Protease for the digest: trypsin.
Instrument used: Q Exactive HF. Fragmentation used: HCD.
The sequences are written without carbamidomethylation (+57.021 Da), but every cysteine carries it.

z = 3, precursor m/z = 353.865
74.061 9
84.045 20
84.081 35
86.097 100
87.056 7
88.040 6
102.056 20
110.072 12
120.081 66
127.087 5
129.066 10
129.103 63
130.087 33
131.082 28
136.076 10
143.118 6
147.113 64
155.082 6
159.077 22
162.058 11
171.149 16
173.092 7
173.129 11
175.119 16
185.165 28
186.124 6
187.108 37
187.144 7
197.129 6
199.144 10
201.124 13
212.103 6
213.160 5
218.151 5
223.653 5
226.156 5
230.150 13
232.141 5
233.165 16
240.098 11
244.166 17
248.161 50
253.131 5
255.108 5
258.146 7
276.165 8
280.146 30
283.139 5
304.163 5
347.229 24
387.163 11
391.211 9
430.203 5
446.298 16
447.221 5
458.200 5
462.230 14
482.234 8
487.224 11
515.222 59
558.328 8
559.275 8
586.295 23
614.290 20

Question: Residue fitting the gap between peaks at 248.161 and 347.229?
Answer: The spacing of 99.068 matches valine (V), whose residue mass is 99.068.

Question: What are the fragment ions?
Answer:
  147.113 y1 +K
  74.061 y1(2+)
  248.161 y2 +T
  347.229 y3 +V
  446.298 y4 +V
  223.653 y4(2+)
  387.163 b3 +DRD
  458.200 b4 +A
  515.222 b5 +G
  614.290 b6 +V
  129.103 y1-H2O
  130.087 y1-NH3
  230.150 y2-H2O
  255.108 b2-NH3
  88.040 a1
  430.203 a4
  487.224 a5
  586.295 a6
  84.081 imm. K-NH3

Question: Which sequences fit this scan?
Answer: DRDAGVVVTK
Estimated probability: 0.99

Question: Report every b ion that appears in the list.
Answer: b3, b4, b5 and b6.

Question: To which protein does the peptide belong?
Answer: TAil-Anchored Protein (taap-1, Q21525, Caenorhabditis elegans), residues 151 to 160.

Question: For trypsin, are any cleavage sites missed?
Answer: The sequence shows 1: after R2.